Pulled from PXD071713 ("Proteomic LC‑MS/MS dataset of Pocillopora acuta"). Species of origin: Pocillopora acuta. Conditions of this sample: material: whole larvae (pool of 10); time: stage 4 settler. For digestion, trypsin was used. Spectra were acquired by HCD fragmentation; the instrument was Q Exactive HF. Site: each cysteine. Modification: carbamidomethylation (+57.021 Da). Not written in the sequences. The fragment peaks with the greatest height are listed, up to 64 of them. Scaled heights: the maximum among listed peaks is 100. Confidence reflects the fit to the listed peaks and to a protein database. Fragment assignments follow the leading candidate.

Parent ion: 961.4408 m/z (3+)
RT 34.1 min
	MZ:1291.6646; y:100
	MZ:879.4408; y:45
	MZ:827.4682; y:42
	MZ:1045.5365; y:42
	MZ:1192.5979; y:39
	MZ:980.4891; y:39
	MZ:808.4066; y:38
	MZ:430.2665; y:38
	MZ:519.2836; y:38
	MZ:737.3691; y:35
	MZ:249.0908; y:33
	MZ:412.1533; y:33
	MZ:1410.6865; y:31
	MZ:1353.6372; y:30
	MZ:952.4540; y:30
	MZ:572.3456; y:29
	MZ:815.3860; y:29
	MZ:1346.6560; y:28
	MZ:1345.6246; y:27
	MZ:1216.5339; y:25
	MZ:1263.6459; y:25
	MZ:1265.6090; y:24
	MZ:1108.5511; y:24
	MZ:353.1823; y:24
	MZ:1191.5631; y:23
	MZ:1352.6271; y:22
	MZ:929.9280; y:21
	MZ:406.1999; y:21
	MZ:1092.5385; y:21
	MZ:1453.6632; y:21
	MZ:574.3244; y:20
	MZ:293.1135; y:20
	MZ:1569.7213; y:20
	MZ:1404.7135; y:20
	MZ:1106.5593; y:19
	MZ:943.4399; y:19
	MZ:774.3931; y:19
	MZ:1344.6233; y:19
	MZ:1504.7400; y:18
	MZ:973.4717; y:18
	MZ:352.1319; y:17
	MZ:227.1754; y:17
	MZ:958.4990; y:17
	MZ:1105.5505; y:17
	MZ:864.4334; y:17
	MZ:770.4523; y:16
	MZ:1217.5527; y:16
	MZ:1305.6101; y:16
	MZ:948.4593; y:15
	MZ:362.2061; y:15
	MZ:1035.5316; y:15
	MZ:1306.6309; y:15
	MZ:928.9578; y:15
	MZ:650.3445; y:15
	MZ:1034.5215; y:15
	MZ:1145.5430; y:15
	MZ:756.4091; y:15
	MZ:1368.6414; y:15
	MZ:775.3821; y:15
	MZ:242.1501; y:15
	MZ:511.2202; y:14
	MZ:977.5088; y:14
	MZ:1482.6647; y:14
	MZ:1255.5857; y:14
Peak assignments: {"internal TM[+15.9949]Y": 412.1533, "y4": 430.2665, "y6": 574.3244, "y8": 770.4523, "y9": 827.4682, "y18-NH3++": 952.4540, "y10": 958.4990, "y11": 1045.5365, "y21++": 1145.5430, "y12": 1192.5979, "y13": 1263.6459, "b25++": 1368.6414, "y14": 1410.6865}
First choice: FPGCMRGRTM[+15.9949]YVM[+15.9949]AFSMGPVGSPVSK (50%) or FPGCM[+15.9949]RGRTMYVM[+15.9949]AFSMGPVGSPVSK (25%) or FPGCM[+15.9949]RGRTM[+15.9949]YVMAFSMGPVGSPVSK (10%)
These differ only in where the modification sits.
Measured neutral mass: 2881.301 Da